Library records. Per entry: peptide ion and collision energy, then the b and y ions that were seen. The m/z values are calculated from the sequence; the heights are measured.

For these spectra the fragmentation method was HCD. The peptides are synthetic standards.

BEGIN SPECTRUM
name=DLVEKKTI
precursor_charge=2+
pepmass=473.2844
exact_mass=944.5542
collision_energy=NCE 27
# Peak m/z,INTENSITY,assignment
132.102,130,y1
229.118,1000,b2
233.150,250,y2
309.695,20,y5^2
328.187,220,b3
357.213,40,b6^2
359.229,890,y6^2
361.245,180,y3
407.737,230,b7^2
415.771,490,y7^2
457.229,100,b4
489.340,310,y4
585.324,10,b5
618.382,730,y5
713.419,210,b6
717.451,870,y6
814.467,110,b7
END SPECTRUM

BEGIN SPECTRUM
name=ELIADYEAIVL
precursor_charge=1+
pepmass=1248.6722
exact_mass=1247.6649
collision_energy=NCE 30
# Peak m/z,INTENSITY,assignment
243.134,832,b2
356.218,482,b3
427.255,337,b4
542.282,639,b5
705.345,434,b6
834.388,626,b7
905.425,1000,b8
END SPECTRUM

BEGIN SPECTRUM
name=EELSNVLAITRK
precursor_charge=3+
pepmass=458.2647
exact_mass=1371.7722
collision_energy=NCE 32
# Peak m/z,INTENSITY,assignment
259.092,80,b2
259.176,40,y4^2
294.695,60,y5^2
303.214,30,y2
351.237,100,y6^2
372.177,30,b3
400.771,90,y7^2
404.262,210,y3
457.793,130,y8^2
501.309,550,y9^2
517.346,360,y4
557.851,170,y10^2
573.251,30,b5
588.383,1000,y5
622.372,10,y11^2
672.320,40,b6
701.467,610,y6
800.535,90,y7
914.578,30,y8
1001.610,30,y9
END SPECTRUM

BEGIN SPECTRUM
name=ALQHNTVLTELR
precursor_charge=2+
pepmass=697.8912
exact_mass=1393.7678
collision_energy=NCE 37
# Peak m/z,INTENSITY,assignment
175.119,430,y1
185.128,140,b2
288.203,590,y2
313.187,70,b3
417.246,60,y3
450.246,70,b4
518.293,170,y4
541.801,280,y9^2
564.289,70,b5
631.377,380,y5
662.373,10,y11^2
665.337,60,b6
730.446,280,y6
764.405,30,b7
831.493,540,y7
945.536,1000,y8
1082.595,490,y9
1210.654,100,y10
1323.738,20,y11
END SPECTRUM

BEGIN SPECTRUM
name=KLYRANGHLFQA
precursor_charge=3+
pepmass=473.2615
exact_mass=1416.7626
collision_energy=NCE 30
# Peak m/z,INTENSITY,assignment
218.114,150,y2
242.186,30,b2
365.182,30,y3
470.759,790,b8^2
527.301,1000,b9^2
588.799,50,y10^2
600.835,570,b10^2
645.341,110,y11^2
664.865,50,b11^2
940.511,70,b8
END SPECTRUM

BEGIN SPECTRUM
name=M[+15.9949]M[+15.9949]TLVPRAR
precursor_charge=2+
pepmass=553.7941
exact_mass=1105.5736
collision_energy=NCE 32
# Peak m/z,INTENSITY,assignment
175.119,824,y1
246.156,143,y2
250.159,88,y4^2
295.078,319,b2
356.235,198,y6^2
396.126,121,b3
406.759,319,y7^2
466.738,66,b8^2
480.276,220,y8^2
499.310,1000,y4
509.210,132,b4
598.378,352,y5
608.278,88,b5
711.462,275,y6
812.510,450,y7
861.432,88,b7
932.469,88,b8
END SPECTRUM

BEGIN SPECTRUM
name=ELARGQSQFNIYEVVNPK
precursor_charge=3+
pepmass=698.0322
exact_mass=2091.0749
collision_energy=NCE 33
# Peak m/z,INTENSITY,assignment
147.113,90,y1
243.134,70,b2
244.166,570,y2
328.180,40,b6^2
358.208,460,y3
435.725,70,b8^2
457.277,260,y4
470.272,60,b4
509.259,110,b9^2
556.345,390,y5
566.281,80,b10^2
622.823,160,b11^2
655.352,180,b6
685.388,650,y6
742.384,160,b7
818.410,10,b14^2
848.451,1000,y7
870.443,600,b8
925.481,50,y16^2
961.535,200,y8
1017.511,170,b9
1075.578,170,y9
1131.554,370,b10
1222.647,40,y10
1244.638,80,b11
END SPECTRUM